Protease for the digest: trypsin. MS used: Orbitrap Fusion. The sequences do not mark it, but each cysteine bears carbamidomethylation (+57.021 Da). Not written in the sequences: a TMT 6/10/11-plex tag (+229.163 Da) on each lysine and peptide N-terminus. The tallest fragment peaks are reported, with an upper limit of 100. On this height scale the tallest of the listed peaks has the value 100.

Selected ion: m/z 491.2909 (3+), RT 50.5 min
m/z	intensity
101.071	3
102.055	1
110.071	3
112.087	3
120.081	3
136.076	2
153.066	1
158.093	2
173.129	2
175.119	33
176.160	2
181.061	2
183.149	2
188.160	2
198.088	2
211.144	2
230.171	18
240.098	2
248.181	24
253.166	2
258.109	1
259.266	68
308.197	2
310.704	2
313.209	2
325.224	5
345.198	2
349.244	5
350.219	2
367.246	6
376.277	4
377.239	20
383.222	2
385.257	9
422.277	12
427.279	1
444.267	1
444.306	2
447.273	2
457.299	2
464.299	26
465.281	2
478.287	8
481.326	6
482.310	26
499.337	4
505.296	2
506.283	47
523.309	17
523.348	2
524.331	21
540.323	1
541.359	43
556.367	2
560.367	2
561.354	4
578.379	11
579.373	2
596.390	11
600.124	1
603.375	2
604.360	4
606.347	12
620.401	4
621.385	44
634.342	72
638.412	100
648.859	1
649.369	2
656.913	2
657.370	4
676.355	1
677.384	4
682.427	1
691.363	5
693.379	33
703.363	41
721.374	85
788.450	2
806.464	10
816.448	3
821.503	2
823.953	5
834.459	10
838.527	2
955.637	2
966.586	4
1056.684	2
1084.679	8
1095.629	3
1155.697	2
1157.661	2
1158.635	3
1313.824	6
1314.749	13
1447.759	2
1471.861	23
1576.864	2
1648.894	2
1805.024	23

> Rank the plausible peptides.
FEQSIPPLRR, probability 99%

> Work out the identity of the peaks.
y1	175.119
y3	444.306
y4	541.359
y5	638.412
y7	838.527
y8	966.586
y9	1095.629
b1	377.239
b2	506.283
b3	634.342
b4	721.374
b5	834.459
y1-NH3	158.093
y2-H2O	313.209
y3-NH3	427.279
y4-H2O	523.348
y4-NH3	524.331
y5-NH3	621.385
y7-NH3	821.503
b4-H2O	703.363
b5-H2O	816.448
a1	349.244
a2	478.287
a3	606.347
a4	693.379
a5	806.464
prec	1471.861
internal-IP-CO	183.149
internal-IP	211.144
internal-EQ-H2O	240.098
internal-EQ	258.109
internal-IPP	308.197
internal-PLR	367.246
internal-PPLR	464.299
imm. Q	101.071
imm. E	102.055
imm. R-NH3	112.087
imm. F	120.081
whole tag	230.171

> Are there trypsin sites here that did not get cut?
1: after R9.

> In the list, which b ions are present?
b1, b2, b3, b4 and b5.

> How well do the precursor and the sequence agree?
m/z calculated: 491.2909. Resulting error: -0.1 ppm.